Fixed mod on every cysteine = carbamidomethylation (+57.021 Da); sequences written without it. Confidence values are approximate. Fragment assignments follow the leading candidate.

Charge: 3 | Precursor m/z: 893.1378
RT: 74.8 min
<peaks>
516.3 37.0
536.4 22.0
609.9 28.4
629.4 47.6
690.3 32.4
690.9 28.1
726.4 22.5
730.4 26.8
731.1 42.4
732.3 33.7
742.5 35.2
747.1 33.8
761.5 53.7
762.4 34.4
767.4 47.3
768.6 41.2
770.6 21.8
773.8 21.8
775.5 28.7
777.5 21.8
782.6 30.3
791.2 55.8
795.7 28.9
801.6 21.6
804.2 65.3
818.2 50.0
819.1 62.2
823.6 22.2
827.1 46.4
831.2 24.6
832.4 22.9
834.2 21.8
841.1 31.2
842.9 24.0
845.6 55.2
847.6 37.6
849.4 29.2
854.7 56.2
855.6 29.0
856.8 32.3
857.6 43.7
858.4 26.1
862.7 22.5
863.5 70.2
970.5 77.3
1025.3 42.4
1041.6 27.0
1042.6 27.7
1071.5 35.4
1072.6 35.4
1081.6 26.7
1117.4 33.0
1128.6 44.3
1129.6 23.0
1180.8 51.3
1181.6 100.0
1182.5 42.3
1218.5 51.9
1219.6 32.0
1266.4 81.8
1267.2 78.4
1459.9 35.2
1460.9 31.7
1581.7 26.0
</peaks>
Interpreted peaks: 516.3 = y5; 629.4 = y6; 742.5 = y7; 970.5 = y9; 1041.6 = y10; 1128.6 = y11; 1459.9 = y14; 730.4 = y14 2+; 804.2 = y15 2+; 831.2 = y24 3+; 1071.5 = b11; 536.4 = b11 2+; 1218.5 = b12; 609.9 = b12 2+; 775.5 = b15 2+; 819.1 = b16 2+; 854.7 = b17 2+; 1025.3 = b20 2+; 1081.6 = b21 2+; 1117.4 = b22 2+; 1181.6 = b23 2+; 1266.4 = b25 2+; 1129.6 = y11 isotope; 1219.6 = b12 isotope; 1460.9 = y14 isotope
Possible identities: {"ADGKDPSGPFVFPAYSAVELIAQGIK": "90%"}
Calculated mass: 2676.3799 Da; Share of listed intensity explained: 44%; Bond coverage: 12 of 25; Protein: Branched-chain amino acids ABC transporter-periplasmic leucine binding subunit (livK, Q88NR4); Protein's organism: Pseudomonas putida; Observed mass: 2676.392 Da

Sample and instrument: Biological source: Pseudomonas putida KT2440. The sample: strain: KT2440; material: PHA granules; medium: M63 nitrogen-limited minimal medium with 15 mM sodium octanoate; time: 24 hours; extract: sucrose gradient granule isolation. Protease: trypsin. Fragment spectra were generated by CID and measured on LTQ Orbitrap Velos. Fragments were measured at unit resolution, so match them within 0.5 m/z.